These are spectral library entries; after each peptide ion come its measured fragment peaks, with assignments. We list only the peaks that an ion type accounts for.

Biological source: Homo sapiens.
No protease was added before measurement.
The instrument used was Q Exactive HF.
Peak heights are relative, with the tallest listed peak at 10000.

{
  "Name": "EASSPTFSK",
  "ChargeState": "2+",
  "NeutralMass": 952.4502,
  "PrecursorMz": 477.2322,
  "mz_values": [70.066, 74.061, 84.045, 84.081, 102.055, 120.081, 129.102, 130.086, 147.076, 147.113, 157.061, 171.113, 173.092, 175.072, 181.097, 183.077, 199.108, 201.087, 216.135, 234.144, 270.109, 290.161, 324.671, 328.166, 346.175, 381.213, 433.208, 464.253, 482.261, 561.305, 579.314, 666.346, 753.375],
  "intensity_values": [1927, 291, 886, 1936, 1364, 435, 2073, 442, 2791, 758, 1938, 421, 2408, 702, 428, 2534, 632, 771, 458, 1492, 1002, 559, 390, 695, 503, 1476, 615, 437, 1249, 974, 10000, 951, 1763],
  "assignment": ["immonium P", "immonium T", "immonium E-H2O", "immonium K-NH3", "a1+", "immonium F", "y1-H2O+", "y1-NH3+", "internal SS-CO", "y1+", "internal SS-H2O", "internal PT-CO", "a2+", "internal SS", "internal PT-H2O", "b2-H2O+", "internal PT", "b2+", "y2-H2O+", "y2+", "b3-H2O+", "y5++", "y6-H2O++", "internal PTF-H2O", "internal PTF", "y3+", "internal SPTF", "y4-H2O+", "y4+", "y5-H2O+", "y5+", "y6+", "y7+"]
}
Conf.: very high

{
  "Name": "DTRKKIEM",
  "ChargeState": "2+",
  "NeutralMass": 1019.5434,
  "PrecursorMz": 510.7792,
  "mz_values": [74.061, 84.045, 84.081, 86.097, 102.055, 104.053, 150.059, 261.091, 362.727, 501.278, 514.345, 629.376, 714.463, 724.447, 742.457, 843.506, 853.482, 871.492, 905.524, 1020.551],
  "intensity_values": [444, 527, 6460, 2123, 392, 993, 718, 2537, 515, 270, 466, 1656, 343, 318, 1615, 335, 652, 2935, 5195, 10000],
  "assignment": ["immonium T", "immonium E-H2O", "immonium K-NH3", "immonium L/I", "immonium E", "immonium M", "y1+", "y2-H2O+", "b6-H2O++", "b4+", "internal TRKK", "b5+", "a6+", "b6-H2O+", "b6+", "a7+", "b7-H2O+", "b7+", "y7+", "prec+"]
}
Conf.: very high

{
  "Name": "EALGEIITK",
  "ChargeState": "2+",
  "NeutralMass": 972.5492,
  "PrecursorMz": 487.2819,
  "mz_values": [84.045, 84.081, 86.097, 102.055, 129.103, 130.086, 147.113, 157.134, 171.113, 173.092, 183.077, 185.129, 187.072, 201.087, 227.175, 248.161, 296.160, 300.155, 353.183, 361.246, 413.240, 474.330, 482.224, 603.372, 660.393, 773.472],
  "intensity_values": [275, 1188, 10000, 552, 1963, 215, 806, 278, 273, 1121, 836, 240, 566, 839, 245, 1692, 611, 845, 336, 814, 500, 1155, 406, 497, 4551, 567],
  "assignment": ["immonium E-H2O", "immonium K-NH3", "immonium L/I", "a1+", "y1-H2O+", "y1-NH3+", "y1+", "internal AL-CO", "internal LG", "a2+", "b2-H2O+", "internal AL", "internal GE", "b2+", "internal II", "y2+", "b3-H2O+", "internal LGE", "b4-H2O+", "y3+", "internal LGEI", "y4+", "b5-H2O+", "y5+", "y6+", "y7+"]
}
Conf.: very high

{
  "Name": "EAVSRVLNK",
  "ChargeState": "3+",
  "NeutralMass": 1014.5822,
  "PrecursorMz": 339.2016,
  "mz_values": [72.082, 84.045, 84.081, 86.097, 102.055, 129.103, 130.087, 147.113, 183.077, 244.129, 261.156, 282.146, 315.212, 343.209, 374.240, 408.259, 456.293, 473.313, 716.445],
  "intensity_values": [10000, 1975, 3452, 3276, 490, 4148, 1099, 1665, 978, 625, 551, 259, 372, 724, 429, 424, 1204, 367, 1494],
  "assignment": ["immonium V", "immonium E-H2O", "immonium K-NH3", "immonium L/I", "a1+", "y1-H2O+", "y1-NH3+", "y1+", "b2-H2O+", "y2-NH3+", "y2+", "b3-H2O+", "y5++", "internal VSR", "y3+", "y7++", "internal SRVL", "y4+", "y6+"]
}
Conf.: very high

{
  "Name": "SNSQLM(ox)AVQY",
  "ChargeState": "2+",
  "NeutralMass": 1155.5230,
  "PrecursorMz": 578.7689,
  "mz_values": [84.045, 86.097, 101.071, 136.076, 182.082, 202.082, 289.115, 292.130, 293.113, 299.170, 310.140, 446.207, 512.245, 530.253, 730.317, 731.303, 748.323],
  "intensity_values": [6499, 3994, 6206, 7266, 10000, 3452, 1227, 9937, 8271, 1246, 2429, 1522, 1249, 1594, 1989, 4189, 1635],
  "assignment": ["immonium Q-NH3", "immonium L/I", "immonium Q", "immonium Y", "y1+", "b2+", "b3+", "y2-H2O+", "y2-NH3+", "internal AVQ", "y2+", "internal M(ox)AVQ", "b5-H2O+", "b5+", "b7-H2O+", "b7-NH3+", "b7+"]
}
Conf.: very high